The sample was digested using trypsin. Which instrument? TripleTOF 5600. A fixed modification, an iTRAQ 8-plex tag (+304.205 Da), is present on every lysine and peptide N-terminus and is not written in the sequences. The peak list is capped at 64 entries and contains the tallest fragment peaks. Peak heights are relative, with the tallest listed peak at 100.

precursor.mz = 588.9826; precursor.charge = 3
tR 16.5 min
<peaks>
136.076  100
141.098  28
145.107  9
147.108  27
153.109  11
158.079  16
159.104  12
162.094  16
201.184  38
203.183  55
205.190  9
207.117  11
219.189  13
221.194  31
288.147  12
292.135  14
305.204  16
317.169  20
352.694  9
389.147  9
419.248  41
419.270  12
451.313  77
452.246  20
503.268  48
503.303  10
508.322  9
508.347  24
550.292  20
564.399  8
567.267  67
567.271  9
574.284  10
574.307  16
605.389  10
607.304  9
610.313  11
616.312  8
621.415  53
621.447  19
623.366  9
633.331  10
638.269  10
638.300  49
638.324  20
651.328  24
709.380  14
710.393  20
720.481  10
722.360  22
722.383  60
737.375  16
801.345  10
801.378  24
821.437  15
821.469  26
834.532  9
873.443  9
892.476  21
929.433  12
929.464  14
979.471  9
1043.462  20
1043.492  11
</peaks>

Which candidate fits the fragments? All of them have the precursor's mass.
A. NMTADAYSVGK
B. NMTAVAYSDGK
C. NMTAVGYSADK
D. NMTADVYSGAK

B, i.e. NMTAVAYSDGK. Count the b and y ions that match: 6 for A, 11 for B, 6 for C and 5 for D.

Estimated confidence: near certain, 99%
Fragment matches: imm(Y) = 136.076, cleaved tag = 305.204, b1 = 419.248, y1 = 451.313, y2 = 508.347, b2 = 550.292, y3 = 623.366, b3-18 = 633.331, b3 = 651.328, y4 = 710.393, b4 = 722.383, b5 = 821.437, y5 = 873.443, b6 = 892.476
Probable second peptide in the scan: M[Oxidation]DAYQNVGIK/3 at m/z 588.32, with y2 = 564.399, b2 = 567.267, y3 = 621.415, b3 = 638.300, y4 = 720.481, b4 = 801.378, y5 = 834.532, b5 = 929.433, b6 = 1043.462